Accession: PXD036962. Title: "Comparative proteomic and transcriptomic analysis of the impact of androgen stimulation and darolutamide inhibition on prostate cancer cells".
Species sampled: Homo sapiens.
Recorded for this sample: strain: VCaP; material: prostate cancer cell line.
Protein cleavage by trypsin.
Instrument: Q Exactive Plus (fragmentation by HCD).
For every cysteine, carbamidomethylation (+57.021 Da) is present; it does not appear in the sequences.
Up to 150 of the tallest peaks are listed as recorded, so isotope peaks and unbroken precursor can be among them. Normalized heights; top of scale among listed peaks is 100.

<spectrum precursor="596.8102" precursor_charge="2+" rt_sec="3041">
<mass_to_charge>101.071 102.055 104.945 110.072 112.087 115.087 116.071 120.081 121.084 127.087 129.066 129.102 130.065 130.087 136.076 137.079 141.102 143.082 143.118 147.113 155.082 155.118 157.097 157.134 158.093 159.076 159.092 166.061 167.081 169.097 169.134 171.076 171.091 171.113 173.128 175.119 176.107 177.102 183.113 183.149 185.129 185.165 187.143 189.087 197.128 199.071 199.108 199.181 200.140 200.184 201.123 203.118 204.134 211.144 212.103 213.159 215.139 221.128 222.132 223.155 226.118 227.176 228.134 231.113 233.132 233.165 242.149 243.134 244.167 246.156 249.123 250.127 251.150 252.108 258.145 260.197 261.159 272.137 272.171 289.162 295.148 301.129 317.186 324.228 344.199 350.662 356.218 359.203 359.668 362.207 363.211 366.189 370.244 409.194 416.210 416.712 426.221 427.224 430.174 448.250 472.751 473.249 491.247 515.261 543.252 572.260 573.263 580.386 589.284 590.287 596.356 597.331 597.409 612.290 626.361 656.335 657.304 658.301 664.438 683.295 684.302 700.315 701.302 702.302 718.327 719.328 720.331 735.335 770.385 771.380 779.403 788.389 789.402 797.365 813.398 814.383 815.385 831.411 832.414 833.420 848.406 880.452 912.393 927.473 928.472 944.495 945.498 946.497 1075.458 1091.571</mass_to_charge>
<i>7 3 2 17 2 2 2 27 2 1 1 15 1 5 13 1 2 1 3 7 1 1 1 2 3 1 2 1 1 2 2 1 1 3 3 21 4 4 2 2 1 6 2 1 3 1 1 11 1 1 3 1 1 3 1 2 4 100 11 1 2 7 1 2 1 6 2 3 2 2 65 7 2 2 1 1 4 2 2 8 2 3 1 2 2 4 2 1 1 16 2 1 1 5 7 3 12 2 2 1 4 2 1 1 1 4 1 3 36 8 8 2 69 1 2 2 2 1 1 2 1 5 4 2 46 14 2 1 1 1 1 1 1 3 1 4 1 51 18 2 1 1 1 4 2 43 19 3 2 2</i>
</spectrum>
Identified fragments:
- a2, 221.128
- b2, 249.123
- y6, 831.411
- y5, 718.327
- y7, 944.495
- y4, 589.284
- F immonium, 120.081
- y1, 175.119
- y7+i, 945.498
- y6+i, 832.414
- H immonium, 110.072
- b3, 362.207
- y5+i, 719.328
- Y immonium, 136.076
- y3, 426.221
- internal LL-CO, 199.181
- a2+i, 222.132
- y4+i, 590.287
- y2, 289.162
- internal LL, 227.176
- y6(2+), 416.210
- b2+i, 250.127
- internal FL-CO, 233.165
- y5-H2O, 700.315
- y3-NH3, 409.194
- internal FL, 261.159
- y7-NH3, 927.473
- y4-NH3, 572.260
- y6-NH3, 814.383
- y5-NH3, 701.302
- y7(2+), 472.751
- internal LE-CO, 215.139
- y5-H2O(2+), 350.662
- internal YH, 301.129
- y7+2i, 946.497
- internal LE, 243.134
- y1-NH3, 158.093
- E immonium, 102.055
- y6(2+)+i, 416.712
- y6+2i, 833.420
- y3+i, 427.224
- b3+i, 363.211
- b3-H2O, 344.199
- y7(2+)+i, 473.249
- R-NH3 immonium, 112.087
- y2-NH3, 272.137
- F immonium+i, 121.084
- internal HN, 252.108
- y4(2+), 295.148
- y5+2i, 720.331
- internal LLE, 356.218
- y8, 1091.571
- y5-NH3+i, 702.302
- y7-NH3+i, 928.472
- b2-H2O, 231.113
- internal EYH, 430.174
- y5(2+), 359.668
- internal LL-CO+i, 200.184
- y6-H2O, 813.398
- y6-NH3+i, 815.385
- y4-NH3+i, 573.263
- Y immonium+i, 137.079
Best match: TFLLEYHNR
Confidence: very strong
Alternative assignments: none close
Mods: none; Molecular formula: C55H81N15O15; Calculated monoisotopic mass: 1191.6037 Da; Explained intensity: 73%; Bond coverage: 8 of 8; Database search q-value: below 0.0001; Protein: Sorting nexin-6 (SNX6, Q9UNH7); Protein positions: 215-223; Precursor neutral mass: 1191.606 Da; Order taken from the database: none